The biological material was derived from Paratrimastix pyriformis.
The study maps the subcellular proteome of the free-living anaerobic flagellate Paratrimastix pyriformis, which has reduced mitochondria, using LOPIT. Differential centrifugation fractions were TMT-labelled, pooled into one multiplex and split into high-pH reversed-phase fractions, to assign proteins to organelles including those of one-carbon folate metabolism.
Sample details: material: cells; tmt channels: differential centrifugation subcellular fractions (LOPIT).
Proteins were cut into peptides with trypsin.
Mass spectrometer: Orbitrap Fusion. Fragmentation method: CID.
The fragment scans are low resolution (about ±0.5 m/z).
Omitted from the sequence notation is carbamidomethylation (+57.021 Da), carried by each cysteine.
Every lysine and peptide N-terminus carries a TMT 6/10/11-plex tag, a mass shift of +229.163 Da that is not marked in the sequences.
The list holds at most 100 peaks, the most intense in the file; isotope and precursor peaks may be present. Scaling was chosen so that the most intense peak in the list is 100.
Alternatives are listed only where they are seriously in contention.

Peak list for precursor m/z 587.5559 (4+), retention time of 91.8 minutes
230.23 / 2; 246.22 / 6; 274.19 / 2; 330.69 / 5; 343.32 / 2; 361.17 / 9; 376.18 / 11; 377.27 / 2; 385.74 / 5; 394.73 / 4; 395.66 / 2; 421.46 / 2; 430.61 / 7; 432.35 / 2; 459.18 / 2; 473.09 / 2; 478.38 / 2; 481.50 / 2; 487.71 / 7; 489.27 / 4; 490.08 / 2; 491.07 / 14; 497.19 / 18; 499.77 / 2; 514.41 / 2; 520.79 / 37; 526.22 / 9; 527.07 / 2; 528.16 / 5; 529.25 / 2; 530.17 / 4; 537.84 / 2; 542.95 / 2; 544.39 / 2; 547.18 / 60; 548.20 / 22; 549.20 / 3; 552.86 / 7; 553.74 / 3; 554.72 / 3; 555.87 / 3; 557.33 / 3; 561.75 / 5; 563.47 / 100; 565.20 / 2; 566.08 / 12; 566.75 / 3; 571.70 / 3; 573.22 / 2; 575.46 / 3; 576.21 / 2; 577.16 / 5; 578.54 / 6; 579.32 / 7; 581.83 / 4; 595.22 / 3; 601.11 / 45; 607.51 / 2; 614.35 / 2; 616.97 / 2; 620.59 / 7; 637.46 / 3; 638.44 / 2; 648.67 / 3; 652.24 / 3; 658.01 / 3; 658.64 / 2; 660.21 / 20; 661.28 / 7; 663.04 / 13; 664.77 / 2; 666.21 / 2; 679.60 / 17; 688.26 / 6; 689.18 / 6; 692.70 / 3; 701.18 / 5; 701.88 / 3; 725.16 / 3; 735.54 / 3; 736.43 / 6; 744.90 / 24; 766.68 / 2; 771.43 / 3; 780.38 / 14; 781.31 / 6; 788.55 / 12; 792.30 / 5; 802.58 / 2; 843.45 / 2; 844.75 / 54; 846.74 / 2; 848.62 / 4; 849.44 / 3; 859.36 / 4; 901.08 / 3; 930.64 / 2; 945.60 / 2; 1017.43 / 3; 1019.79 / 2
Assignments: y2 246.22, y3 361.17, y4 547.18, y5 660.21, y6 788.55, y7 859.36, b12(2+) 744.90, b12(3+) 497.19, b13(2+) 780.38, b13(3+) 520.79, b14(2+) 844.75, b14(3+) 563.47, b15(3+) 601.11, b16(3+) 663.04, b11-18(2+) 679.60, b12-18(3+) 491.07, y4 iso1 548.20, y5 iso1 661.28
Peptide matches: {"AALEAHHEDATLAQIWDAR": "99%"}
Mods: only the fixed ones
Chemical formula: C100[13C]4H160N29[15N]O32
Precursor mass error: +1.1 ppm
Share of listed intensity explained: 63%
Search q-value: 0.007
Measured neutral mass: 2346.194 Da
Stretches of unproven order: A1-L12, A18-R19